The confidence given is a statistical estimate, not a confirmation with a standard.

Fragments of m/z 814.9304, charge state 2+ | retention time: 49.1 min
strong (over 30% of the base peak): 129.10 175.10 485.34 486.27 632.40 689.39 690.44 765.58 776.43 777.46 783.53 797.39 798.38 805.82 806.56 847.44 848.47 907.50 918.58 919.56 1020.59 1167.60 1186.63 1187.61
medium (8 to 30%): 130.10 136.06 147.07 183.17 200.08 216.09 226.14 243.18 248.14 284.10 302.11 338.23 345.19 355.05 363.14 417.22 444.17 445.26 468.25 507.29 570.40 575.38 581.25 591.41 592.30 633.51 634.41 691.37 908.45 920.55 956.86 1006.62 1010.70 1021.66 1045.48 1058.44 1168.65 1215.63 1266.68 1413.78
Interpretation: QSFVFIVTKDSETK
Certainty: 98%
PTMs: none
Formula: C74H117N17O24
Mass error: +0.3 ppm
Intensity explained: 25%
Backbone bonds with an ion: 7 of 13
Order not shown by the fragments: Q1-S2, V7-E12
Peak annotations:
- 129.10: y1-H2O+
- 147.07: y1+
- 216.09: b2+
- 248.14: y2+
- 345.19: b3-H2O+
- 363.14: b3+
- 444.17: b4-H2O+
- 445.26: b4-NH3+
- 581.25: a5+
- 591.41: b5-H2O+
- 805.82: precursor-H2O++
- 907.50: y8+
- 908.45: y8+ iso1
- 1020.59: y9+
- 1021.66: y9+ iso1
- 1167.60: y10+
- 1168.65: y10+ iso1
- 1266.68: y11+
- 1413.78: y12+

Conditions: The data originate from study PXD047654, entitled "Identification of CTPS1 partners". The sample material stems from Homo sapiens. The sample: strain: HEK293T; material: cells; extract: GFP-Trap immunoprecipitate, on-bead tryptic digest. Proteins were cut into peptides with trypsin. For these measurements the instrument was Orbitrap Fusion and fragmentation was done by HCD. Fragments were measured at unit resolution, so match them within 0.5 m/z.